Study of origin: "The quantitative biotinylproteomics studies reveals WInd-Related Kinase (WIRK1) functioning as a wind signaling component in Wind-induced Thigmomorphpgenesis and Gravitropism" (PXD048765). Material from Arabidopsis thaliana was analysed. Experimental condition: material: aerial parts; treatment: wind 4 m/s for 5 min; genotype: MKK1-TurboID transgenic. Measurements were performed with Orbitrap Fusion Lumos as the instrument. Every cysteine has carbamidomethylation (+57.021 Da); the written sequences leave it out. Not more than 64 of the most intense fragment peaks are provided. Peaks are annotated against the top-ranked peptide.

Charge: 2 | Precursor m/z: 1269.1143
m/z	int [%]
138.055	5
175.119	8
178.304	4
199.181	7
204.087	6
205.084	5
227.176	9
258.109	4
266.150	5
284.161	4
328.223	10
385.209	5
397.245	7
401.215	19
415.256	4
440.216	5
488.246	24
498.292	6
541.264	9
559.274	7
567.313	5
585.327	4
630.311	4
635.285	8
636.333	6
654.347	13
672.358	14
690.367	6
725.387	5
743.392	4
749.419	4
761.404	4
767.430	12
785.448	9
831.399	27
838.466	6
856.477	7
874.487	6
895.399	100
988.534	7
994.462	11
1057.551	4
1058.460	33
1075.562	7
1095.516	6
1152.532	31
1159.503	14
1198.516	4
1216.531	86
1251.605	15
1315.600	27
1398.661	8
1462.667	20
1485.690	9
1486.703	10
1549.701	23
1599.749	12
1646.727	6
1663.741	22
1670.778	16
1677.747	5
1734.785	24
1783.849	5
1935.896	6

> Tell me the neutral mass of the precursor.
The neutral mass is 2536.214 Da, from (m/z − 1.00728) × 2.

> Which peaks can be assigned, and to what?
y1+	175.12
y3+	401.22
y4+	488.25
y5+	635.29
y7+	895.40
y8+	1058.46
y9+	1159.50
y10+	1216.53
y11+	1315.60
y12+	1462.67
y13+	1549.70
y14+	1663.74
y15+	1734.79
b2+	227.18
b3+	328.22
b4+	415.26
b7+	690.37
b9+	874.49
b10+	988.53
b11+	1075.56
y7-CH4SO+	831.40
y8-CH4SO+	994.46
y9-CH4SO+	1095.52
y10-CH4SO+	1152.53
y10-H2O+	1198.52
y11-CH4SO+	1251.61
y12-CH4SO+	1398.66
y13-CH4SO+	1485.69
y14-CH4SO+	1599.75
y14-NH3+	1646.73
y15-CH4SO+	1670.78
y16-CH4SO+	1783.85
b4-H2O+	397.25
b5-H2O+	498.29
b6-H2O+	585.33
b7-H2O+	672.36
b8-H2O+	785.45
b9-H2O+	856.48
b11-H2O+	1057.55
a2+	199.18
y13-CH4SO+ isotope	1486.70

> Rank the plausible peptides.
ILTSTSSLANSFVGTYPYM(+15.99)SPER 0.99

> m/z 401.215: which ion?
The peak at m/z 401.215 is y3+: the last 3 residues (PER), charge 1+.

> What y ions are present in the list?
y1, y3, y4, y5, y7, y8, y9, y10, y11, y12, y13, y14 and y15.

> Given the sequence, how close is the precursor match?
The m/z calculates to 1269.1151, so the error is -0.6 ppm.

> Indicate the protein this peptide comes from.
Mitogen-activated protein kinase kinase 1 (MKK1, Q94A06), residues 214 to 236.